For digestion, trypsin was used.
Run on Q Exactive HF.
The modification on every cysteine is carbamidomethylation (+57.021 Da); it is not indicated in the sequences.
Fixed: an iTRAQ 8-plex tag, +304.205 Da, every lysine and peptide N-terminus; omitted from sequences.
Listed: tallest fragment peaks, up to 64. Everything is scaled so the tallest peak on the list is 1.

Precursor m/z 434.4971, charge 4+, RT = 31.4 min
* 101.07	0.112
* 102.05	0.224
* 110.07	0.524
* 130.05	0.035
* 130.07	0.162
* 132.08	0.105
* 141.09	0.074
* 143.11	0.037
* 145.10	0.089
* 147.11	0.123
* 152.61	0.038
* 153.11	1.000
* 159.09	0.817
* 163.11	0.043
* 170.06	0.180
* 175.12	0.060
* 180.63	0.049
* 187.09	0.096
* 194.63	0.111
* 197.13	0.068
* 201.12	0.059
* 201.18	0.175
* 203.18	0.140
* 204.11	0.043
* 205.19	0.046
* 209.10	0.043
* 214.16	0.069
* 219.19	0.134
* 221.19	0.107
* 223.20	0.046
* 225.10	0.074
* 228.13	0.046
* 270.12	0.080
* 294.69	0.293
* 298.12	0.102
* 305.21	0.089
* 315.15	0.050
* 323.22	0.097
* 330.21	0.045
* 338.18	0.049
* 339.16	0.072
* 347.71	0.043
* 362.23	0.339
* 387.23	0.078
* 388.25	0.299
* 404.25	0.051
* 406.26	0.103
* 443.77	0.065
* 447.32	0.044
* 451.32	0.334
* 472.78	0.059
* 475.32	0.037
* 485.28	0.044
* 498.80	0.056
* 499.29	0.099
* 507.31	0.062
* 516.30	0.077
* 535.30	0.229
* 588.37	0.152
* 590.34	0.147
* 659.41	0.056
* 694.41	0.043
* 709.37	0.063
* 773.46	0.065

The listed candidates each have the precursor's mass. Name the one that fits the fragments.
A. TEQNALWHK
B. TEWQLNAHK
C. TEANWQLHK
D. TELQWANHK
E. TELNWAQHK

B - TEWQLNAHK. Compare the matched b and y ions: 5 for A, 10 for B, 5 for C, 7 for D and 5 for E.

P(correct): 99%
Ions assigned:
101.07 → immonium Q
102.05 → immonium E
110.07 → immonium H
159.09 → immonium W
294.69 → y2++
330.21 → y3++
387.23 → y4++
406.26 → b1+
443.77 → y5++
451.32 → y1+
499.29 → y6-NH3++
507.31 → a2+
535.30 → b2+
588.37 → y2+
659.41 → y3+
773.46 → y4+